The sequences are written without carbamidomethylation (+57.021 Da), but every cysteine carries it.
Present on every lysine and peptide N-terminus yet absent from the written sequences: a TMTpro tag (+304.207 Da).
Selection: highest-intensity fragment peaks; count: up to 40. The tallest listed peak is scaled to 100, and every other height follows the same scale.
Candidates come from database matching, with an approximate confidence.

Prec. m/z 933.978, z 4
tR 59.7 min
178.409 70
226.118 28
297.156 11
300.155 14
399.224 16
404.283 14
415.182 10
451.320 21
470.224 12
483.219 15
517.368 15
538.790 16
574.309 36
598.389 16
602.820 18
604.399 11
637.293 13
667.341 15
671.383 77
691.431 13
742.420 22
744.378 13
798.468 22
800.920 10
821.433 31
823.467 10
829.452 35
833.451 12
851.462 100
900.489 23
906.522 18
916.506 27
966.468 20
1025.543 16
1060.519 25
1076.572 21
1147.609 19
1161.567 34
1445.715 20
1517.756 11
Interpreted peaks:
226.118	int PQ
297.156	int PQA
404.283	b1+
415.182	int PSTE
483.219	int PQAGE
517.368	b2+
604.399	b3+
671.383	y6+
691.431	b4+
742.420	y7+
823.467	a5+
829.452	y8+
833.451	b5-H2O+
851.462	b5+
900.489	y9+
1060.519	y10+
1076.572	b7+
1147.609	b8+
1161.567	y11+
1445.715	y15+
Leading candidate: VLSSCPQAGEATLLAPSTEAGGGLTCASAPQGTLR
Confidence: probable, 90%
Molecular formula: C150[13C]7H263N43[15N]2O55S2
Calculated mass: 3731.8783 Da
Bonds covered: 14 of 34
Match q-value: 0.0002
Protein match: DNA-directed RNA polymerase I subunit RPA34 (POLR1G, O15446)
Location: 82-116
Taxon: Homo sapiens
Measured neutral mass: 3731.883 Da
Order not fixed by the main ion series: P6-Q7, G9-A20, G21-L24, P30-R35

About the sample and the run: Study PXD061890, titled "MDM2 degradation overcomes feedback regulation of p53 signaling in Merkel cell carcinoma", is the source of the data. Sample: Homo sapiens. Proteins were subjected to digestion with trypsin. Acquisition: HCD on Orbitrap Fusion Lumos.